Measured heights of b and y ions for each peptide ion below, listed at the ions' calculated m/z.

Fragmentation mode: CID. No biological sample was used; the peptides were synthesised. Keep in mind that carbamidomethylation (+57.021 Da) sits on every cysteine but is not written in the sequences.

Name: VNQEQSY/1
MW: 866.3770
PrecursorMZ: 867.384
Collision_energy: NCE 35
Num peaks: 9
269.113 2 y2
342.177 10 b3
397.172 12 y3
471.220 32 b4
526.214 10 y4
599.278 96 b5
654.273 34 y5
686.310 100 b6
768.316 7 y6

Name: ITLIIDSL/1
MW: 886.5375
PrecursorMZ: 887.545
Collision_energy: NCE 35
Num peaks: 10
328.223 26 b3
334.161 4 y3
441.307 100 b4
447.245 8 y4
554.391 61 b5
560.329 14 y5
669.418 57 b6
673.413 11 y6
756.450 81 b7
774.461 16 y7

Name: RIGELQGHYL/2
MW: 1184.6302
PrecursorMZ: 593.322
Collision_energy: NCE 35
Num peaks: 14
295.165 11 y2
432.224 53 y3
446.243 86 b8(2+)
456.257 5 b4
489.246 5 y4
515.272 4 y9(2+)
527.775 100 b9(2+)
569.341 6 b5
617.304 2 y5
697.399 14 b6
730.388 3 y6
754.421 16 b7
891.480 29 b8
916.452 1 y8

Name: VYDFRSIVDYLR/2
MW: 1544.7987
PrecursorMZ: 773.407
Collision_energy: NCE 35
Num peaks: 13
451.266 37 y3
566.293 2 y4
584.827 100 y9(2+)
642.341 4 y10(2+)
665.362 3 y5
681.336 2 b5
778.446 1 y6
865.478 10 y7
881.452 3 b7
980.520 3 b8
1095.547 40 b9
1258.610 3 b10
1371.694 3 b11

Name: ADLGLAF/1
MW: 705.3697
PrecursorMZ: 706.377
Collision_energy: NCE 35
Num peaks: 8
300.155 1 b3
350.207 1 y3
357.177 3 b4
407.229 3 y4
470.261 44 b5
520.313 7 y5
541.298 100 b6
635.340 4 y6